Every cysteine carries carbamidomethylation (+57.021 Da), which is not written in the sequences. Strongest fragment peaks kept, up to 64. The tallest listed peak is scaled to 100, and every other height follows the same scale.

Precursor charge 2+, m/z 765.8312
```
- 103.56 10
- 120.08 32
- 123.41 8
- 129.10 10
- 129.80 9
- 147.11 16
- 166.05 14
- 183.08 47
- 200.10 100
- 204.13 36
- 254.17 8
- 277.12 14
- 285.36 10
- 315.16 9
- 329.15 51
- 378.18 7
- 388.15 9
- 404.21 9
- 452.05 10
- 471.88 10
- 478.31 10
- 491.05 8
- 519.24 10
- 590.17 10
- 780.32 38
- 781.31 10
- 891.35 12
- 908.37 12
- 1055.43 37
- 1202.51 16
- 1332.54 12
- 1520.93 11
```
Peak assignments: 120.08 immonium F, 129.10 y1-H2O, 147.11 y1, 183.08 b2-NH3, 200.10 b2, 204.13 y2, 277.12 int. EF, 315.16 y3-H2O, 329.15 b3, 404.21 y4, 519.24 y5, 780.32 y7, 891.35 y8-NH3, 908.37 y8, 1055.43 y9, 1202.51 y10
Sequences that fit:
* AQEFFQTCDAEGK: 0.99
Mods: only the fixed ones
Monoisotopic mass: 1529.6457 Da
Matched intensity: 74%
Protein match: EF-hand calcium-binding domain-containing protein 4B (CRACR2A, Q9BSW2)
Location: 55-67
Measured neutral mass: 1529.648 Da
Order taken from the database: A1-Q2, T7-C8, A10-E11

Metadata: Organism(s): Homo sapiens. Experimental condition: material: colorectal tissue, microdissected cells (FFPE); clinical group: adenoma. The proteins were cleaved with trypsin. Peptides were fragmented with HCD.